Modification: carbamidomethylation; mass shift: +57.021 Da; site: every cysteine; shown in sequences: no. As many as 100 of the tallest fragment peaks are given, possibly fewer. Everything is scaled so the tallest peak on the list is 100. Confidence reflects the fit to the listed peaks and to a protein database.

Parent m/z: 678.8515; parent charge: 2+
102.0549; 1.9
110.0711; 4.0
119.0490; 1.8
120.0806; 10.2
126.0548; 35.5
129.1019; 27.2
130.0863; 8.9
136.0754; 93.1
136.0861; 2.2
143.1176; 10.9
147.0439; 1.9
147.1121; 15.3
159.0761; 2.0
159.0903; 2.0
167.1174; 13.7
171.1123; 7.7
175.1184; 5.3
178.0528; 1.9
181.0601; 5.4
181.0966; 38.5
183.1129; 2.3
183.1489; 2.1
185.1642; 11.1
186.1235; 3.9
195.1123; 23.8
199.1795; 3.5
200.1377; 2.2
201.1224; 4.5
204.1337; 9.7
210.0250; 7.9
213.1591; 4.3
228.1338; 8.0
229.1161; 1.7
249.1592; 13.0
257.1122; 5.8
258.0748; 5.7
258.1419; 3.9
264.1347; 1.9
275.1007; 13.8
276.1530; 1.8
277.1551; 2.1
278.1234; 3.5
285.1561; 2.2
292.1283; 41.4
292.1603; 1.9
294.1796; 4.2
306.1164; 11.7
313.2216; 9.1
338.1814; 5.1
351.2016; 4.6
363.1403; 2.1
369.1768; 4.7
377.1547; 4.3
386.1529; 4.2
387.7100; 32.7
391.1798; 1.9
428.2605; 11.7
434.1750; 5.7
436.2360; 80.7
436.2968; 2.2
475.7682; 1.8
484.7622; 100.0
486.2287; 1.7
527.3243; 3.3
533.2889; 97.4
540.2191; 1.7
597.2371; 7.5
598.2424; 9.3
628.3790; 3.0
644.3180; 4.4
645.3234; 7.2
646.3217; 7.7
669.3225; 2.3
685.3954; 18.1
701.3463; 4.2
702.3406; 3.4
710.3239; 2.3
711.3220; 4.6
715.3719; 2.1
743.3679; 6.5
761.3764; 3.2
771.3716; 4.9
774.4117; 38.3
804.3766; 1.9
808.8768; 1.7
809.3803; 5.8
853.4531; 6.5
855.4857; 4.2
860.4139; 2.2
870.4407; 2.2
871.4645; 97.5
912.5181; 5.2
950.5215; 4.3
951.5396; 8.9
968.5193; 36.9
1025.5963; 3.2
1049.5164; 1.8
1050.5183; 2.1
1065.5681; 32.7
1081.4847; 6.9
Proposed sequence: YQPPPPPTQFGK (confident, 99%)
Molecular formula: C65H93N15O17 | Theoretical neutral mass: 1355.6874 Da | Mass error: +0.8 ppm | Matched intensity: 65% | Bond coverage: 7 of 11 | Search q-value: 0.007
Peaks accounted for:
m/z 120.0806: immonium F
m/z 129.1019: y1-H2O+
m/z 130.0863: y1-NH3+
m/z 136.0754: immonium Y
m/z 147.1121: y1+
m/z 167.1174: int(PP-CO)
m/z 186.1235: y2-H2O+
m/z 195.1123: int(PP)
m/z 204.1337: y2+
m/z 264.1347: a2+
m/z 275.1007: b2-NH3+
m/z 292.1283: b2+
m/z 351.2016: y3+
m/z 387.7100: y7++
m/z 436.2360: y8++
m/z 484.7622: y9++
m/z 486.2287: b4+
m/z 533.2889: y10++
m/z 774.4117: y7+
m/z 853.4531: y8-H2O+
m/z 871.4645: y8+
m/z 968.5193: y9+
m/z 1065.5681: y10+

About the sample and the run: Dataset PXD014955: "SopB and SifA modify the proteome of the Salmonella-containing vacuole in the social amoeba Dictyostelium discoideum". Species in the dataset: Dictyostelium discoideum and Salmonella enterica subsp. enterica serovar Typhimurium str. 14028S. Conditions of this sample: fraction: gel slice 5. The protease used was trypsin. Fragmentation was carried out by HCD, with Q Exactive as the instrument.